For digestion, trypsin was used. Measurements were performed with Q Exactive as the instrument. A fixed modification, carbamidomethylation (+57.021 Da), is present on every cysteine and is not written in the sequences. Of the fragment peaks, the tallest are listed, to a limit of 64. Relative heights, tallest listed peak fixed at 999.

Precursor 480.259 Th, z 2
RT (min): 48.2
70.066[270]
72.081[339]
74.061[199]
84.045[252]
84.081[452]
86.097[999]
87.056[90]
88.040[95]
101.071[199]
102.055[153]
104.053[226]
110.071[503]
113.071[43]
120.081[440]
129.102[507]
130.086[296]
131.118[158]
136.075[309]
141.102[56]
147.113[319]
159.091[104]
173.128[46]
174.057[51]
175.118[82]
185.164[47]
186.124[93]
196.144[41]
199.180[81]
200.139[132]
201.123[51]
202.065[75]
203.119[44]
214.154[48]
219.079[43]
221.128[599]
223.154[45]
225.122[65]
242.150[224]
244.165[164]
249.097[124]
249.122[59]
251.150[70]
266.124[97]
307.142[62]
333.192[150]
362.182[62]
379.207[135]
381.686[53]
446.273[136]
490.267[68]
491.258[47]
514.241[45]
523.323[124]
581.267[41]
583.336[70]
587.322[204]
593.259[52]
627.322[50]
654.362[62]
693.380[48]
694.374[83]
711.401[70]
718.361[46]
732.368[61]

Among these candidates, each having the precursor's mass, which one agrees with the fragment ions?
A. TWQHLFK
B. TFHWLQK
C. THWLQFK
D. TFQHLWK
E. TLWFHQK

Option D. The number of matched b and y ions is 1 for A, 3 for B, 1 for C, 8 for D and 1 for E.

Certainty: near certain
Ion assignments: 74.06 a1; 84.05 Imm-Q-NH3; 84.08 Imm-K-NH3; 86.10 Imm-L/I; 101.07 Imm-Q; 110.07 Imm-H; 120.08 Imm-F; 129.10 y1-H2O; 130.09 y1-NH3; 147.11 y1; 159.09 Imm-W; 221.13 a2; 223.15 internal HL-CO; 249.12 b2; 251.15 internal HL; 266.12 internal QH; 333.19 y2; 379.21 internal QHL; 446.27 y3; 514.24 b4; 583.34 y4; 627.32 b5; 694.37 y5-NH3; 711.40 y5